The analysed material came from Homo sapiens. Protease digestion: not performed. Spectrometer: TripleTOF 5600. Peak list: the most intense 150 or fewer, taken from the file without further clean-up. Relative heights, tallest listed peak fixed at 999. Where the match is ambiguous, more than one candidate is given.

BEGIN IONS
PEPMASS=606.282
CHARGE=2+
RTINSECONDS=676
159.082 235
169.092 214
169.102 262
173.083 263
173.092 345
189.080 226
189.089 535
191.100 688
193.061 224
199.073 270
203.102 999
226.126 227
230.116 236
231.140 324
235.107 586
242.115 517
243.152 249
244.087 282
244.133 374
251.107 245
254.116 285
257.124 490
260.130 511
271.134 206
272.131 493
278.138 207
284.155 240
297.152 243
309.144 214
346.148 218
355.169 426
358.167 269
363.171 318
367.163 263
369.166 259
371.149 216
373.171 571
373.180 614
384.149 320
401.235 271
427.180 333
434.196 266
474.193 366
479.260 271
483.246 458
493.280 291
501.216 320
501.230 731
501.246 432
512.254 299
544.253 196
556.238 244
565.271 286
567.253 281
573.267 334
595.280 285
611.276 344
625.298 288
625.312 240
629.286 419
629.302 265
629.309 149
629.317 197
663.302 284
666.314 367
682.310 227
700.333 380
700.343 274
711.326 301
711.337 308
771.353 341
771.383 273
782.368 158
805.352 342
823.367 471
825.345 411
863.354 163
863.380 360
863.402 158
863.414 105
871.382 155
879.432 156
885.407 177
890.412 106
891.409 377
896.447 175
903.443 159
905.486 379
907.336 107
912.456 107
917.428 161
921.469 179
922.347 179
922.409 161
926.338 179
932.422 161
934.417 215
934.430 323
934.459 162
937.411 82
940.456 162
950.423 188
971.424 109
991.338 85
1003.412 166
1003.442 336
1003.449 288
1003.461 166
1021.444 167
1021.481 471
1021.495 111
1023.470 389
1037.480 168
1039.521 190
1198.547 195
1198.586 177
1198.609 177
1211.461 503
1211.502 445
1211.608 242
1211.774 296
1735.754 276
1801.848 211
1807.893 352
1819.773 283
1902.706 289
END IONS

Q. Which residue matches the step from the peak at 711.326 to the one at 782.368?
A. Taking the difference yields 71.042, in agreement with alanine (A), residue mass 71.037.

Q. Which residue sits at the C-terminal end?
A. Alanine (A).

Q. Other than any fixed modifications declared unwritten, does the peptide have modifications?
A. No modification to report.

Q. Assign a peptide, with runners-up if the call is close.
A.
1. GDVTGAQAYASTA, 0.99

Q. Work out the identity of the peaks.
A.
| m/z | ion |
|---|---|
| 173.092 | y2-H2O |
| 191.100 | y2 |
| 244.133 | a3 |
| 254.116 | b3-H2O |
| 257.124 | internal-GAQ |
| 278.138 | y3 |
| 373.171 | b4 |
| 501.230 | b6 |
| 565.271 | y6-H2O |
| 611.276 | b7-H2O |
| 629.286 | b7 |
| 682.310 | b8-H2O |
| 700.333 | b8 |
| 711.326 | y7 |
| 782.368 | y8 |
| 863.380 | b9 |
| 922.409 | y10-H2O |
| 934.430 | b10 |
| 1003.449 | b11-H2O |
| 1021.444 | b11 |
| 1021.481 | y11-H2O |
| 1039.521 | y11 |

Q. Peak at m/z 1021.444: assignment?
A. That's b11 at m/z 1021.444, in other words the first 11 residues (GDVTGAQAYAS), charge 1+.

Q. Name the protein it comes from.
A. Interferon-induced transmembrane protein 2 (IFITM2, Q01629), residues 90 to 102 (not unique: other genes encoding it, 2).

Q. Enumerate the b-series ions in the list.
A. b4, b6, b7, b8, b9, b10 and b11.